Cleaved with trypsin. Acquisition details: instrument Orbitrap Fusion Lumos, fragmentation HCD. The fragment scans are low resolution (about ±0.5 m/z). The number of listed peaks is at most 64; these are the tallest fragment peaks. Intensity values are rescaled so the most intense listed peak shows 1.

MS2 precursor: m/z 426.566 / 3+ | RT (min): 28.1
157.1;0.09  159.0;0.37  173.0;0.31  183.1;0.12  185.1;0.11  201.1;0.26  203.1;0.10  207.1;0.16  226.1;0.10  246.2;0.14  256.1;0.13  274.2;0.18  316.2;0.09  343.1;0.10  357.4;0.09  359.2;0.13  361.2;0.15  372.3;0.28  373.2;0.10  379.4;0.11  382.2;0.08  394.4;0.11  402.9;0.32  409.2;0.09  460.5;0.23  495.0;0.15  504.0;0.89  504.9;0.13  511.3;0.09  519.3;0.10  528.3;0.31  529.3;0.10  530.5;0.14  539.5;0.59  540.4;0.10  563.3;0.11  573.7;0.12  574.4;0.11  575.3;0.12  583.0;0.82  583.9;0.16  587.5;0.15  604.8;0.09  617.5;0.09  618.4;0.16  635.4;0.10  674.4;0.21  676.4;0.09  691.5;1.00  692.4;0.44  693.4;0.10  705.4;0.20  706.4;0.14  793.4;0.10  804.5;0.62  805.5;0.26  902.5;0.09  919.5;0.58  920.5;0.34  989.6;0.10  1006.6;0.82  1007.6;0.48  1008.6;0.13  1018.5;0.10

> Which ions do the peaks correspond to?
372.3 y3 +PQK | 528.3 y4 +R | 691.5 y5 +Y | 804.5 y6 +L | 402.9 y6++ | 919.5 y7 +D | 460.5 y7++ | 1006.6 y8 +S | 504.0 y8++ | 539.5 y9++ +A | 583.0 y10++ +S | 201.1 b2 +LS | 359.2 b4 +AS | 511.3 y4-NH3 | 674.4 y5-NH3 | 902.5 y7-NH3 | 989.6 y8-NH3 | 183.1 b2-H2O | 173.0 a2 | 373.2 y3 iso1 | 529.3 y4 iso1 | 692.4 y5 iso1 | 805.5 y6 iso1 | 920.5 y7 iso1 | 1007.6 y8 iso1

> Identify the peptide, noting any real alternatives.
{"LSASDLYRPQK": "confident"}